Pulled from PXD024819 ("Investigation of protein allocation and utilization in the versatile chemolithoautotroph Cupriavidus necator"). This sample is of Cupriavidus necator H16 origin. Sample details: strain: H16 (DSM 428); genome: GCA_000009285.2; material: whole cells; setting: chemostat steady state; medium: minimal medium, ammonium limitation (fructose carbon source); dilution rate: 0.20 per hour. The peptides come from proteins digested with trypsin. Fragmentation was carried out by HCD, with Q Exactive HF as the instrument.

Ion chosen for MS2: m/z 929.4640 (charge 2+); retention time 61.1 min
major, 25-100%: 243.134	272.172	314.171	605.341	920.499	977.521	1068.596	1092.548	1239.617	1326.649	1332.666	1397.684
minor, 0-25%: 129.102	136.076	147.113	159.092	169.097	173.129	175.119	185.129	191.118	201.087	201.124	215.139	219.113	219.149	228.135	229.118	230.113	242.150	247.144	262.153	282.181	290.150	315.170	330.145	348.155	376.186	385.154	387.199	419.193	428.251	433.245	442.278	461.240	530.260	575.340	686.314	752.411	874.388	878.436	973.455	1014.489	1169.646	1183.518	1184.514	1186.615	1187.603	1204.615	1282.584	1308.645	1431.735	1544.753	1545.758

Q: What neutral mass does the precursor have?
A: The m/z less the proton mass (1.00728), all multiplied by 2, is 1856.913 Da.

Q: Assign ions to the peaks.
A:
- 175.119: y1
- 272.172: y2
- 442.278: y4
- 605.341: y5
- 752.411: y6
- 920.499: y8
- 977.521: y9
- 1092.548: y10
- 1239.617: y11
- 1326.649: y12
- 1397.684: y13
- 1544.753: y14
- 243.134: b2
- 314.171: b3
- 461.240: b4
- 1308.645: y12-H2O
- 215.139: a2
- 433.245: a4
- 169.097: int(PA)
- 191.118: int(AF-CO)
- 201.087: int(EA)
- 219.113: int(AF)
- 290.150: int(AFA)
- 330.145: int(EAF-H2O)
- 348.155: int(EAF)
- 419.193: int(EAFA)
- 136.076: Imm-Y
- 1545.758: y14 iso1

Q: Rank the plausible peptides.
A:
1) LEAFASFN(+0.98)GPAFYGLPR: secure, 99%

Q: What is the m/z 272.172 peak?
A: m/z 272.172, ion y2, the last 2 residues (PR), charge 1+.